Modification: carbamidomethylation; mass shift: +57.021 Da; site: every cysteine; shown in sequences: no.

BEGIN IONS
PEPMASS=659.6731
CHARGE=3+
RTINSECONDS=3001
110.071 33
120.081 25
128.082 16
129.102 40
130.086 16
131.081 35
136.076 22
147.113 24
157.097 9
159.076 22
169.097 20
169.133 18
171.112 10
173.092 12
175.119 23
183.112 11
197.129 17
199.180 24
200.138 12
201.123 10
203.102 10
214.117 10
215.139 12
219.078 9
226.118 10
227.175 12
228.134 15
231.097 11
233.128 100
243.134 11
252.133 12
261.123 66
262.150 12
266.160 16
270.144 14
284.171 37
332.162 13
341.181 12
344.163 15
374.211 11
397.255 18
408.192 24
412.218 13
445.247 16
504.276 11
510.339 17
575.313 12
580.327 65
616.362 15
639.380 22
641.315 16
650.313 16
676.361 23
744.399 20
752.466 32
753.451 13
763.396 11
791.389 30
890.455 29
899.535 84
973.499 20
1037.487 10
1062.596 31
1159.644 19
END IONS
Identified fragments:
- y1, 175.119
- y2, 262.150
- y4, 504.276
- y5, 575.313
- y6, 676.361
- y7, 791.389
- y8, 890.455
- y9, 1037.487
- b2, 227.175
- b3, 374.211
- b4, 445.247
- b7, 744.399
- y9-CH4SO, 973.499
- a2, 199.180
Call: LLM[Oxidation]AIGEPVM[Oxidation]VDTALESR [99%]
Calculated monoisotopic mass: 1975.9959 Da | Bonds covered: 12 of 17 | Neutral mass: 1975.997 Da | Stretches of unproven order: I5-E7, P8-V9, L15-E16

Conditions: Enzymatic digestion was performed using trypsin. Tandem mass spectra were obtained on Q Exactive by means of HCD fragmentation.